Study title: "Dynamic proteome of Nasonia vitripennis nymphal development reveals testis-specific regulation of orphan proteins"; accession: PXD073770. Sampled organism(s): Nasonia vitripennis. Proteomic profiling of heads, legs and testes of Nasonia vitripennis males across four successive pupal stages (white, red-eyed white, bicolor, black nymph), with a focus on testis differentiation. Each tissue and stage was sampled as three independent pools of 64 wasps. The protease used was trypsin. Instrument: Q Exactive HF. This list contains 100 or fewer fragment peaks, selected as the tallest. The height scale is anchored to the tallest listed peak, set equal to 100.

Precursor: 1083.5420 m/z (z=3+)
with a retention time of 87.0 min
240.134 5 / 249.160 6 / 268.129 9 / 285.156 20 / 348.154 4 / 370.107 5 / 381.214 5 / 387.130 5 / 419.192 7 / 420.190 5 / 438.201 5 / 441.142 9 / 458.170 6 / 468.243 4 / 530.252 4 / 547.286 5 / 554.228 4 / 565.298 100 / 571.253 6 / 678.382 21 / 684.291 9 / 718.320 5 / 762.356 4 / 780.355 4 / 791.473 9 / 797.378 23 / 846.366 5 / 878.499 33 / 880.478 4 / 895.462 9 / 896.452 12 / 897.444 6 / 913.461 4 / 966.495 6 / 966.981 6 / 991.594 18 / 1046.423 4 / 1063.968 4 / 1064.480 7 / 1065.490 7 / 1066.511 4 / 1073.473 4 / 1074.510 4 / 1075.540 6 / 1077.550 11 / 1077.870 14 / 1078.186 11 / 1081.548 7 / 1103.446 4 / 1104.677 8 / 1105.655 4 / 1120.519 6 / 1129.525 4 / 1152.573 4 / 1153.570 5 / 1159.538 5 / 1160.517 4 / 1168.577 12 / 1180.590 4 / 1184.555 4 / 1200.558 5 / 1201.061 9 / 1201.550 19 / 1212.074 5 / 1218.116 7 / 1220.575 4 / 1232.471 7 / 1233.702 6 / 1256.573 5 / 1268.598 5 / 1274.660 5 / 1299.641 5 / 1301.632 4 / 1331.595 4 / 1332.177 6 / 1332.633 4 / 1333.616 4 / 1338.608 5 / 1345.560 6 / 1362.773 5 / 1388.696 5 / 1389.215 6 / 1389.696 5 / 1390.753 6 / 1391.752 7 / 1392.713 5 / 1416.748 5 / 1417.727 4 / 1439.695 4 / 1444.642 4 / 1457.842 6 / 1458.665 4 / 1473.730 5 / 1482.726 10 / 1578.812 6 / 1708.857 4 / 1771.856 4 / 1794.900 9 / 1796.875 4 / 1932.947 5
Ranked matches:
1. QGVSTNNLVWAFHSESEEELLSLIPSYAK (confidence 0.99)
Mass error: +0.1 ppm
Bond coverage: 19 of 28
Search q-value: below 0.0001
Residues the ladder does not order: Q1-V3, S4-T5, A11-F12, S14-E15, S16-E17, Y27-K29
Fragment assignments: y3 381.214; y4 468.243; y5 565.298; y6 678.382; y7 791.473; y8 878.499; y9 991.594; y10 1104.677; y11 1233.702; y12 1362.773; y14 1578.812; y16 1794.900; y17++ 966.495; y19++ 1075.540; y20++ 1168.577; y21++ 1218.116; y22++ 1274.660; y24++ 1388.696; y26++ 1482.726; b3 285.156; b9 913.461; b20++ 1129.525; y5-H2O 547.286; y19-H2O++ 1066.511; y26-H2O++ 1473.730; b3-NH3 268.129; b7-NH3 684.291; b8-NH3 797.378; b9-H2O 895.462; b9-NH3 896.452; b10-H2O 1081.548; b11-H2O 1152.573; b11-NH3 1153.570; b12-H2O 1299.641; b19-H2O++ 1063.968; b19-NH3++ 1064.480; b20-H2O++ 1120.519; b22-H2O++ 1220.575; prec-H2O+++ 1077.550; prec-NH3+++ 1077.870; internal-PSY 348.154; internal-PSYA 419.192